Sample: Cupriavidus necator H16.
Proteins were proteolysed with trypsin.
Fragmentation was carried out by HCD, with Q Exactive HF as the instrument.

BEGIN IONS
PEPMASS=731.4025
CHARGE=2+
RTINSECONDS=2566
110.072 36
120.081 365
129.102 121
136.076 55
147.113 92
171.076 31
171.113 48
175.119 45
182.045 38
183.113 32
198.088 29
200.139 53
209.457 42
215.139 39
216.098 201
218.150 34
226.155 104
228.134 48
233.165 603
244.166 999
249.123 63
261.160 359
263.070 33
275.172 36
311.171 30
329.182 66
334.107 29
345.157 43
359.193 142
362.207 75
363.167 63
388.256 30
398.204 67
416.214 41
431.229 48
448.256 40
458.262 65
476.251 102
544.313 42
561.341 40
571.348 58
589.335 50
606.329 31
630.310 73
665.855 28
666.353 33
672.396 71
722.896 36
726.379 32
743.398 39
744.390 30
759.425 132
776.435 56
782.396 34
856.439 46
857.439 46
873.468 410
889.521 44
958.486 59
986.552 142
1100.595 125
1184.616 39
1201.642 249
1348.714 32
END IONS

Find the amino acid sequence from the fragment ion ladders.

The precursor sits at m/z 731.4025 with charge 2+, so the neutral mass is 1460.790 Da.

Start at 19.018 (water plus a proton) and follow the y series from the C-terminus:
y1 147.113: +128.095 = K
y2 244.166: +97.053 = P
y3 359.193: +115.027 = D
y4 458.262: +99.069 = V
y5 571.348: +113.086 = L/I
y6 672.396: +101.048 = T
y7 759.425: +87.029 = S
y8 873.468: +114.043 = N
y9 986.552: +113.084 = L/I
y10 1100.595: +114.043 = N
y11 1201.642: +101.047 = T
y12 1348.714: +147.072 = F
How far from the last y ion to MH+? 113.08 = L/I

From the N-terminus, the b series, with one proton (1.007) as its origin:
b2 261.160: +260.153 = a gap, perhaps F + L/I
b3 362.207: +101.047 = T
b4 476.251: +114.044 = N
b5 589.335: +113.084 = L/I

The matching peptide is IFTNINSTIVDPK; 1460.787 Da is its calculated mass. The mass differences alone cannot distinguish L from I.

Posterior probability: 99%
Peak labels:
Imm-F	120.08
y1-H2O+	129.10
y1+	147.11
int(TN-H2O)	198.09
int(NI-CO)	200.14
int(TI)	215.14
int(TN)	216.10
y2-H2O+	226.16
int(NI)	228.13
a2+	233.17
y2+	244.17
int(FT)	249.12
b2+	261.16
int(TNI-H2O)	311.17
int(TNI)	329.18
int(FTN-H2O)	345.16
y3+	359.19
b3+	362.21
int(FTN)	363.17
int(INST)	416.21
a4+	448.26
y4+	458.26
b4+	476.25
a5+	561.34
y5+	571.35
b5+	589.34
y12-H2O++	665.86
y12-H2O++ isotope	666.35
y6+	672.40
y7+	759.43
y8-NH3+	856.44
y8-NH3+ isotope	857.44
y8+	873.47
y9+	986.55
y10+	1100.60
y11-NH3+	1184.62
y11+	1201.64
y12+	1348.71
Another precursor seems to contribute: LGANAM(+15.99)LAVSMAVAK [z=2] - b2+ 171.11, y2+ 218.15, y4+ 388.26, y6+ 606.33, y8+ 776.44, y9+ 889.52